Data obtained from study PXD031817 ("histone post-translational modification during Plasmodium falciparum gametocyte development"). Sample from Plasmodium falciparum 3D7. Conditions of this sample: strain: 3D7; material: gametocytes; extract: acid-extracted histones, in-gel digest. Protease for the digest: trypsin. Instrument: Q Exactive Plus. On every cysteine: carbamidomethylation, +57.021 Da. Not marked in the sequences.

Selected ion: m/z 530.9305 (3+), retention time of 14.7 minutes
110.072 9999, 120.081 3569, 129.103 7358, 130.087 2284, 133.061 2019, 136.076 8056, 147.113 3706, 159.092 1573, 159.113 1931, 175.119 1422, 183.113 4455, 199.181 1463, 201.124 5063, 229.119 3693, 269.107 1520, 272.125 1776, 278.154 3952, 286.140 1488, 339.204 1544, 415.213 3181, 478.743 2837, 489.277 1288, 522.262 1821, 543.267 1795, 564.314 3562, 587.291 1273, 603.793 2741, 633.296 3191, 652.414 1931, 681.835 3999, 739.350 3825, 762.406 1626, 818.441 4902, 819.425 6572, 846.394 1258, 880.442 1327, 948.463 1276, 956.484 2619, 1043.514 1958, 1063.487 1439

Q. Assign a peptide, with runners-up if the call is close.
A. LDGVYSHGAYIHMK (confident)

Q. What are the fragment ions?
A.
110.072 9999 [Imm-H], 120.081 3569 [none], 129.103 7358 [y1-H2O], 130.087 2284 [y1-NH3], 133.061 2019 [none], 136.076 8056 [Imm-Y], 147.113 3706 [y1], 159.092 1573 [none], 159.113 1931 [none], 175.119 1422 [none], 183.113 4455 [none], 199.181 1463 [none], 201.124 5063 [a2], 229.119 3693 [b2], 269.107 1520 [HM internal], 272.125 1776 [DGV internal], 278.154 3952 [y2], 286.140 1488 [b3], 339.204 1544 [none], 415.213 3181 [y3], 478.743 2837 [y8++], 489.277 1288 [none], 522.262 1821 [y9++], 543.267 1795 [none], 564.314 3562 [none], 587.291 1273 [none], 603.793 2741 [y10++], 633.296 3191 [none], 652.414 1931 [none], 681.835 3999 [y12++], 739.350 3825 [y13++], 762.406 1626 [y6], 818.441 4902 [none], 819.425 6572 [y7], 846.394 1258 [none], 880.442 1327 [none], 948.463 1276 [none], 956.484 2619 [y8], 1043.514 1958 [y9], 1063.487 1439 [b10]

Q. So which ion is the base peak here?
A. The peak at m/z 110.072 belongs to Imm-H, i.e. the immonium ion of histidine.

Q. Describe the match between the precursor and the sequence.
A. Calculated m/z: 530.9293; error: +2.3 ppm.

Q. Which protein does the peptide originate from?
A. Haloacid dehalogenase-like hydrolase, putative (PF3D7_1226100, Q8I5F6), residues 84 to 97.